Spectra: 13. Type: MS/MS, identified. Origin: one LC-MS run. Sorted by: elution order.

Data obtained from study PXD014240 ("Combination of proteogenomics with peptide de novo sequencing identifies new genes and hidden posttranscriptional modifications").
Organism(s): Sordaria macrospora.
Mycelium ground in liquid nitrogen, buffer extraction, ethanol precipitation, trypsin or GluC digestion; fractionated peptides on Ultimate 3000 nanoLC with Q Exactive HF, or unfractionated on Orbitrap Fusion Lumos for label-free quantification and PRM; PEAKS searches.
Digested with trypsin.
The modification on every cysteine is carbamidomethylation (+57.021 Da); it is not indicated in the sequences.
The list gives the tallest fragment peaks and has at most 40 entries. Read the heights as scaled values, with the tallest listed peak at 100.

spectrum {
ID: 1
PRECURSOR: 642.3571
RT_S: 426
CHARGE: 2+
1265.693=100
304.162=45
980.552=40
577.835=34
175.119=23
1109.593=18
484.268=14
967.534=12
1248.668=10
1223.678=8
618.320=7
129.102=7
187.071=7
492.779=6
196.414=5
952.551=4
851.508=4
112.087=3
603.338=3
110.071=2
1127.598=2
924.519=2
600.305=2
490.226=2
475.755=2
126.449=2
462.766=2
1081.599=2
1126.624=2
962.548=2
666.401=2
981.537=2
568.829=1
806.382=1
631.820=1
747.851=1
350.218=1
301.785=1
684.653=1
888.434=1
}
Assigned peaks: 175.119 = y1, 304.162 = y2, 490.226 = y4, 618.320 = y5, 492.779 = y8++, 577.835 = y10++, 187.071 = b2, 851.508 = b8, 980.552 = b9, 1109.593 = b10, 600.305 = y5-H2O, 967.534 = y8-NH3, 484.268 = y8-NH3++, 568.829 = y10-H2O++, 962.548 = b9-H2O, 952.551 = a9, 1081.599 = a10, 112.087 = imm R-NH3
Top candidate: EGLPLRKGEER
Conf.: 0.99
Modifications: none | Molecular formula: C54H94N18O18 | Precursor mass error: +0.2 ppm | Cleavages seen: 8 of 10 | Protein match: 5-methyltetrahydropteroyltriglutamate--homocysteine S-methyltransferase (SMACR_05345, A0A8S8ZWH3) | Organism: Sordaria macrospora | Order not fixed by the main ion series: P4-R6

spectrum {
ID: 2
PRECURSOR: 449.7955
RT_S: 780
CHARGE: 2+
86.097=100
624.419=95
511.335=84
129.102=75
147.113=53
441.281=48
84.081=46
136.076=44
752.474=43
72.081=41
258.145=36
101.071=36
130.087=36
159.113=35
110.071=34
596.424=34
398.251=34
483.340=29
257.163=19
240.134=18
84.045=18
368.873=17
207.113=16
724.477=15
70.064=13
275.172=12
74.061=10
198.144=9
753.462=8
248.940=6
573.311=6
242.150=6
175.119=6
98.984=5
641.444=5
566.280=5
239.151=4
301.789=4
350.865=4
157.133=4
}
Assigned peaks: 147.113 = y1, 275.172 = y2, 398.251 = b3, 511.335 = b4, 624.419 = b5, 752.474 = b6, 129.102 = y1-H2O, 130.087 = y1-NH3, 257.163 = y2-H2O, 258.145 = y2-NH3, 483.340 = a4, 596.424 = a5, 441.281 = prec-NH3++, 242.150 = internal LQ, 84.045 = imm Q-NH3, 84.081 = imm K-NH3, 86.097 = imm L/I, 101.071 = imm Q
Top candidate: RLQILQK
Conf.: 0.90
Modifications: none | Molecular formula: C40H75N13O10 | Precursor mass error: +0.5 ppm | Cleavages seen: 4 of 6 | Protein match: Exportin-T (SMACR_02296, A0A8S8ZLK7) | Organism: Sordaria macrospora | Order not fixed by the main ion series: R1-Q3

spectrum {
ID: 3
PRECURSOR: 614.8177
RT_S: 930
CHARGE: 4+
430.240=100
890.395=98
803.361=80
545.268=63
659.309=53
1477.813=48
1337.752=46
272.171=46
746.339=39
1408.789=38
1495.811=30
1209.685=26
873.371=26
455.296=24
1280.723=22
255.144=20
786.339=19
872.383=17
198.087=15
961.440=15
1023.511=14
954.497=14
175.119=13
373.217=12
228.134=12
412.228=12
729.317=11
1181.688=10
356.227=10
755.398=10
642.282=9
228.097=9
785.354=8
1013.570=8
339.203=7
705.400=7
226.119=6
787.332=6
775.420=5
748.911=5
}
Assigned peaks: 175.119 = y1, 272.171 = y2, 373.217 = y3, 430.240 = y4, 545.268 = y5, 659.309 = y6, 746.339 = y7, 803.361 = y8, 890.395 = y9, 961.440 = y10, 228.134 = b2, 356.227 = b3, 455.296 = b4, 1013.570 = b9, 1209.685 = b11, 1280.723 = b12, 1337.752 = b13, 1408.789 = b14, 1495.811 = b15, 255.144 = y2-NH3, 412.228 = y4-H2O, 642.282 = y6-NH3, 729.317 = y7-NH3, 785.354 = y8-H2O, 786.339 = y8-NH3, 872.383 = y9-H2O, 873.371 = y9-NH3, 339.203 = b3-NH3, 1477.813 = b15-H2O, 775.420 = b16-NH3++
Top candidate: LNKVTTERAPVAGASASGSNDGTPR
Conf.: 0.99
Modifications: none | Molecular formula: C100H170N34O38 | Precursor mass error: +0.1 ppm | Cleavages seen: 18 of 24 | Protein match: 26S proteasome regulatory subunit RPN2 (SMACR_08623, A0A8S8ZDR2) | Organism: Sordaria macrospora | Order not fixed by the main ion series: L1-N2, T5-A9, P10-V11

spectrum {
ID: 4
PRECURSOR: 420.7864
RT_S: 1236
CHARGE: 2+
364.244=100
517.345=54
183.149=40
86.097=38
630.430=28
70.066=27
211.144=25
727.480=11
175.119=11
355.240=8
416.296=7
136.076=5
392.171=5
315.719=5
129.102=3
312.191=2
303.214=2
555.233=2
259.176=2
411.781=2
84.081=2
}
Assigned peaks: 175.119 = y1, 303.214 = y2, 416.296 = y3, 517.345 = y4, 259.176 = y4++, 630.430 = y5, 315.719 = y5++, 727.480 = y6, 364.244 = y6++, 211.144 = b2, 355.240 = y6-H2O++, 183.149 = a2, 411.781 = prec-H2O++, 312.191 = internal PIT, 70.066 = imm P, 84.081 = imm K-NH3, 86.097 = imm L/I
Top candidate: LPITIKR
Conf.: 0.99
Modifications: none | Molecular formula: C39H73N11O9 | Precursor mass error: -1.2 ppm | Cleavages seen: 6 of 6 | Protein match: Trehalose-6-phosphate synthase (SMACR_06043, A0A8S8ZHB7) | Organism: Sordaria macrospora | Order not fixed by the main ion series: none

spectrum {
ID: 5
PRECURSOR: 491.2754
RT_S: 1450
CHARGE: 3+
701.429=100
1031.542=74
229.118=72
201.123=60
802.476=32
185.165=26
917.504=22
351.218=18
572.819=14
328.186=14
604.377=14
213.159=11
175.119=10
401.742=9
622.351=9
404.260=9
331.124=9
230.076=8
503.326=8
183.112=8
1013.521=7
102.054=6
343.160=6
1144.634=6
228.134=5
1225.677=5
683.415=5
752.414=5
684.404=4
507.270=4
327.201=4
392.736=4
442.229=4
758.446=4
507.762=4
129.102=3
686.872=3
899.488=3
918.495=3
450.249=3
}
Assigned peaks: 175.119 = y1, 404.260 = y3, 503.326 = y4, 604.377 = y5, 701.429 = y6, 351.218 = y6++, 802.476 = y7, 401.742 = y7++, 917.504 = y8, 1031.542 = y9, 1144.634 = y10, 572.819 = y10++, 622.351 = y11++, 686.872 = y12++, 229.118 = b2, 328.186 = b3, 683.415 = y6-H2O, 684.404 = y6-NH3, 392.736 = y7-H2O++, 899.488 = y8-H2O, 450.249 = y8-H2O++, 507.270 = y9-H2O++, 507.762 = y9-NH3++, 1225.677 = y11-H2O, 201.123 = a2, 185.165 = internal VI-CO, 213.159 = internal VI, 228.134 = internal IN, 230.076 = internal ND, 327.201 = internal VIN, 331.124 = internal NDT, 343.160 = internal IND, 442.229 = internal VIND, 102.054 = imm E
Top candidate: VEVINDTPTVTKR
Conf.: 0.99
Modifications: none | Molecular formula: C63H110N18O22 | Precursor mass error: +0.1 ppm | Cleavages seen: 11 of 12 | Protein match: DUF4185 domain-containing protein (SMACR_03342, A0A8S8ZEL7) | Organism: Sordaria macrospora | Order not fixed by the main ion series: T11-K12

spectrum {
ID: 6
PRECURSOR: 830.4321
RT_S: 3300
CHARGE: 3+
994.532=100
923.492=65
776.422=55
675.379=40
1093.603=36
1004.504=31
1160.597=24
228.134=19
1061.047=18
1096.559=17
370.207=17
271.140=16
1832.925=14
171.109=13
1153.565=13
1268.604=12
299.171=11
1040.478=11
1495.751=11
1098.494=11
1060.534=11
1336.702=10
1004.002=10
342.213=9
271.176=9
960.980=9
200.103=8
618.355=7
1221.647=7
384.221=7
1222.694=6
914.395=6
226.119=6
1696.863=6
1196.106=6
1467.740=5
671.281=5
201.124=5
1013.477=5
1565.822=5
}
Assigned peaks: 618.355 = y6, 675.379 = y7, 776.422 = y8, 923.492 = y9, 994.532 = y10, 1093.603 = y11, 1336.702 = y13, 1832.925 = y17, 1004.002 = y19++, 1060.534 = y20++, 228.134 = b3, 299.171 = b4, 370.207 = b5, 1040.478 = b11, 1153.565 = b12, 1268.604 = b13, 1495.751 = b15, 271.176 = a4, 342.213 = a5, 200.103 = internal AGA, 201.124 = internal IS, 271.140 = internal AGAA
Top candidate: VAGAAISSHMDIDKVAFTGSTVVGR
Conf.: 0.99
Modifications: none | Molecular formula: C107H177N31O35S | Precursor mass error: +0.0 ppm | Cleavages seen: 14 of 24 | Protein match: Aldehyde dehydrogenase (SMACR_08869, A0A8S8ZEQ2) | Organism: Sordaria macrospora | Order not fixed by the main ion series: V1-G3, H9-D11, S20-R25

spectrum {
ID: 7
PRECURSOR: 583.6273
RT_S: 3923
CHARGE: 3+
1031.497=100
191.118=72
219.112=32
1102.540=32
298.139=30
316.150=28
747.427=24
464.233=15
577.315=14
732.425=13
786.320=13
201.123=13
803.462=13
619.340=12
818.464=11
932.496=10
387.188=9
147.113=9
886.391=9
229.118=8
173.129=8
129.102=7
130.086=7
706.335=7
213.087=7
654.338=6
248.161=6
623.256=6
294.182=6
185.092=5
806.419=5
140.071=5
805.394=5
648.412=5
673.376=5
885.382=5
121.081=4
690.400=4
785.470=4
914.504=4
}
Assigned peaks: 147.113 = y1, 706.335 = y5, 805.394 = y6, 1031.497 = y8, 1102.540 = y9, 219.112 = b2, 129.102 = y1-H2O, 130.086 = y1-NH3, 191.118 = a2, 173.129 = internal SI-CO, 201.123 = internal SI, 229.118 = internal LD, 298.139 = internal APE, 316.150 = internal LDS, 387.188 = internal DSIA, 623.256 = internal PEVCH, 786.320 = internal PEVCHY
Top candidate: AFLDSIAPEVCHYVK
Conf.: 0.90
Modifications: only the fixed ones | Molecular formula: C80H121N19O23S | Precursor mass error: -0.2 ppm | Cleavages seen: 6 of 14 | Protein match: MoaB/Mog domain-containing protein (SMACR_09274, A0A8S8ZH58) | Organism: Sordaria macrospora | Order not fixed by the main ion series: A1-F2, L3-I6, P8-E9, C11-V14
Probable second peptide in the scan: KIVDYLAEAGLISETK (3+, m/z 583.99): 248.161 = y2, 464.233 = y4, 577.315 = y5, 619.340 = b5, 690.400 = y6, 732.425 = b6, 747.427 = y7, 803.462 = b7, 818.464 = y8

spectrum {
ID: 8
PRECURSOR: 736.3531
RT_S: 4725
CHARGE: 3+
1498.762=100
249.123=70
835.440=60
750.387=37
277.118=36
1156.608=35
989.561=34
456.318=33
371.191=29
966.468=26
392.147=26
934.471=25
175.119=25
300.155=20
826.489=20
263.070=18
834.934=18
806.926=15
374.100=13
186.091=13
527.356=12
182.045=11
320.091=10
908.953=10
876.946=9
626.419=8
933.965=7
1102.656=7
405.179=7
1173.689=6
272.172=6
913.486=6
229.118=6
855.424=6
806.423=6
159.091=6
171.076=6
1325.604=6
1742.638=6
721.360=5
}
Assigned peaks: 175.119 = y1, 1156.608 = y9, 1498.762 = y13, 806.423 = y14++, 834.934 = y15++, 277.118 = b2, 392.147 = b3, 249.123 = a2, 320.091 = internal DM[Oxidation]G
Top candidate: FEDM[Oxidation]GIGGLDTEFSTIFRR
Conf.: 0.90
Modifications: oxidation on M4 | Molecular formula: C97H147N25O32S | Precursor mass error: +0.5 ppm | Cleavages seen: 7 of 18 | Protein match: Vesicular-fusion protein SEC18 (SMACR_08261, A0A8S8ZSB8) | Organism: Sordaria macrospora | Order not fixed by the main ion series: F1-E2, G7-D10, T11-R18
Probable second peptide in the scan: ADIAIYEAVAPLVK (2+, m/z 736.92): 300.155 = b3, 371.191 = b4, 456.318 = y4, 527.356 = y5, 626.419 = y6, 989.561 = y9, 1102.656 = y10, 1173.689 = y11

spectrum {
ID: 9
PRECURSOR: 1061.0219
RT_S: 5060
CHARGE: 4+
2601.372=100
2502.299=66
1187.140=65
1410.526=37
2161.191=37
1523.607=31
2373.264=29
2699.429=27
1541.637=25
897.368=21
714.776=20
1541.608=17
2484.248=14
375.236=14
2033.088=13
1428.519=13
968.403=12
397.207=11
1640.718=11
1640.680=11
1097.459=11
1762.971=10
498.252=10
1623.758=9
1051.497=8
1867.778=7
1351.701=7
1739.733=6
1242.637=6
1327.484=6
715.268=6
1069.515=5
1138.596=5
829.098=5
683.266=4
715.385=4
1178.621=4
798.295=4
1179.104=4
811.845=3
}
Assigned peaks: 375.236 = y3, 715.385 = y7, 1762.971 = y16, 2033.088 = y19, 2161.191 = y20, 1138.596 = y21++, 2373.264 = y22, 1187.140 = y22++, 2502.299 = y23, 2601.372 = y24, 683.266 = b7, 798.295 = b8, 897.368 = b9, 968.403 = b10, 1097.459 = b11, 1327.484 = b13, 714.776 = b14++, 1541.637 = b15, 1640.718 = b16, 1178.621 = y22-NH3++, 2484.248 = y23-H2O, 1242.637 = y23-H2O++, 1410.526 = b14-H2O, 1523.607 = b15-H2O, 811.845 = b16-H2O++
Top candidate: SSGDAHQDVAEDDTLVVEPDQGNVLSHIISQLRPGADLSR
Conf.: 0.90
Modifications: none | Molecular formula: C177H286N54O67 | Precursor mass error: -1.1 ppm | Cleavages seen: 17 of 39 | Protein match: Oxysterol-binding protein (SMACR_02977, A0A8S8ZZK9) | Organism: Sordaria macrospora | Order not fixed by the main ion series: S1-Q7, G22-V24, L25-R33, P34-D37, L38-R40

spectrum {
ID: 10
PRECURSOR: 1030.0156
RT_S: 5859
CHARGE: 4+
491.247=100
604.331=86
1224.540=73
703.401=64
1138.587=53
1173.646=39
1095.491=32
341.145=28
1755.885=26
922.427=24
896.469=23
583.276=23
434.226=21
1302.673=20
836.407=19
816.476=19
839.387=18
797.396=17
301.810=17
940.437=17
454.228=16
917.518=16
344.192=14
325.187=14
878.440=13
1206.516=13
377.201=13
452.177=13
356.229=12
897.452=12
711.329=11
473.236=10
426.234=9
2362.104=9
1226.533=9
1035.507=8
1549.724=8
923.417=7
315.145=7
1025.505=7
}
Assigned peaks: 377.201 = y3, 434.226 = y4, 491.247 = y5, 604.331 = y6, 703.401 = y7, 816.476 = y8, 917.518 = y9, 1173.646 = y12, 1302.673 = y13, 1755.885 = y18, 836.407 = b7, 1095.491 = b9, 1224.540 = b10, 2362.104 = b21, 473.236 = y5-H2O, 1206.516 = b10-H2O, 1025.505 = prec-H2O++++, 315.145 = internal WQ, 325.187 = internal PGAV, 341.145 = internal PGDA, 344.192 = internal GGKT, 356.229 = internal LGGK, 454.228 = internal PGDAL
Top candidate: EGYKNMLCVEPGAVGTWQVLEPGDALEGAQTIVLGGKTE
Conf.: 0.90
Modifications: only the fixed ones | Molecular formula: C180H286N46O60S2 | Precursor mass error: +3.6 ppm | Cleavages seen: 13 of 38 | Protein match: Glucose-6-phosphate 1-epimerase (SMACR_04833, A0A8S8ZRA4) | Organism: Sordaria macrospora | Order not fixed by the main ion series: E1-L7, C8-V9, P11-E21, P22-L26, G28-Q30, K37-E39

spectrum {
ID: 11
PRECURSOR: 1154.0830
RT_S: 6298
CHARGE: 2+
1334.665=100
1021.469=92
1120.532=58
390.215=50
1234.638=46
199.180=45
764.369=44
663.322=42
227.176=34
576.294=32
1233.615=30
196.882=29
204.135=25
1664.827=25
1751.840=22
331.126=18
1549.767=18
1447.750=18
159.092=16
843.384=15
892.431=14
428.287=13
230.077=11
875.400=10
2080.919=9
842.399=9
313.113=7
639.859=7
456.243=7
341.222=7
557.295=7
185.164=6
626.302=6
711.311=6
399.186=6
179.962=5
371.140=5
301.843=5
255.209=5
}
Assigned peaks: 204.135 = y2, 390.215 = y3, 576.294 = y4, 663.322 = y5, 764.369 = y6, 892.431 = y7, 1021.469 = y8, 1120.532 = y9, 1233.615 = y10, 1334.665 = y11, 1447.750 = y12, 227.176 = b2, 341.222 = b3, 456.243 = b4, 557.295 = b5, 875.400 = y7-NH3, 626.302 = b6-H2O, 842.399 = b8-H2O, 843.384 = b8-NH3, 199.180 = a2, 230.077 = internal ND, 313.113 = internal NDT-H2O, 331.126 = internal NDT, 159.092 = imm W
Top candidate: LINDTSDTLTLVEQTSWWGK
Conf.: 0.99
Modifications: none | Molecular formula: C103H159N25O35 | Precursor mass error: +3.6 ppm | Cleavages seen: 15 of 19 | Protein match: Fruit body lectin homologue (tap1, Q50IV4) | Organism: Sordaria macrospora | Order not fixed by the main ion series: S6-T8, G19-K20

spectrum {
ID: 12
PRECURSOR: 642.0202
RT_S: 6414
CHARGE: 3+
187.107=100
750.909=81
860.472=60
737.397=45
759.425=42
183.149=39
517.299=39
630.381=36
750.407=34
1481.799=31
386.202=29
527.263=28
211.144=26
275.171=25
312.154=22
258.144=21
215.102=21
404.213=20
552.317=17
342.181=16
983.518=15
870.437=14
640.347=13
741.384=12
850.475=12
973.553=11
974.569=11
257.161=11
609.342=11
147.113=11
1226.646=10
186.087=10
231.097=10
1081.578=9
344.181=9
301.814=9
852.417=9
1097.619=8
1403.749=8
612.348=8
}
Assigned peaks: 147.113 = y1, 275.171 = y2, 404.213 = y3, 517.299 = y4, 630.381 = y5, 759.425 = y6, 860.472 = y7, 973.553 = y8, 750.407 = y13++, 215.102 = b2, 312.154 = b3, 257.161 = y2-H2O, 258.144 = y2-NH3, 386.202 = y3-H2O, 1481.799 = y13-H2O, 187.107 = a2, 183.149 = internal PL-CO, 186.087 = internal GQ, 211.144 = internal PL, 231.097 = internal TE, 342.181 = internal PPF, 344.181 = internal LTE, 527.263 = internal PPFGQ, 552.317 = internal PLPPF, 609.342 = internal PLPPFG, 640.347 = internal PPFGQL
Top candidate: DVPLPPFGQLTEIIEQK
Conf.: 0.99
Modifications: none | Molecular formula: C89H142N20O27 | Precursor mass error: +1.8 ppm | Cleavages seen: 11 of 16 | Protein match: Amidase domain-containing protein (SMACR_07005, A0A8S8ZT19) | Organism: Sordaria macrospora | Order not fixed by the main ion series: D1-V2, P5-Q9

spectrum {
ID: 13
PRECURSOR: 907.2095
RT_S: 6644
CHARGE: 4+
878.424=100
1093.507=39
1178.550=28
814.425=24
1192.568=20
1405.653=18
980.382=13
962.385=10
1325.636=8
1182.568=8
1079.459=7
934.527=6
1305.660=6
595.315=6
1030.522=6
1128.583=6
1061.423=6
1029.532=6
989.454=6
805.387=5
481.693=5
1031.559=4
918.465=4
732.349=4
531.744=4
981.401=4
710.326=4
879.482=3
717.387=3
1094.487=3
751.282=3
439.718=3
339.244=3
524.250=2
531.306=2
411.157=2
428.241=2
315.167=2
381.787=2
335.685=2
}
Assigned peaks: 595.315 = y5, 710.326 = y6, 878.424 = y8, 439.718 = y8++, 1093.507 = y10, 1192.568 = y11, 1305.660 = y12, 751.282 = b7, 980.382 = b9, 1079.459 = b10, 1178.550 = b11, 1405.653 = b13, 531.306 = y5-CH4SO, 814.425 = y8-CH4SO, 989.454 = y9-NH3, 1128.583 = y11-CH4SO, 1030.522 = y21-NH3++, 962.385 = b9-H2O, 481.693 = b9-H2O++
Top candidate: KDM[Oxidation]SDSAQTVVNLGSGLIAGFAAAIVSQPADTM[Oxidation]LSK
Conf.: 0.90
Modifications: oxidation on M3 and oxidation on M33 | Molecular formula: C154H257N41O55S2 | Precursor mass error: +2.0 ppm | Cleavages seen: 11 of 35 | Protein match: Mitochondrial phosphate carrier protein (SMACR_04143, A0A8S8ZS97) | Organism: Sordaria macrospora | Order not fixed by the main ion series: K1-A7, Q8-T9, N12-L13, G14-A24, S27-Q28, P29-A30, T32-K36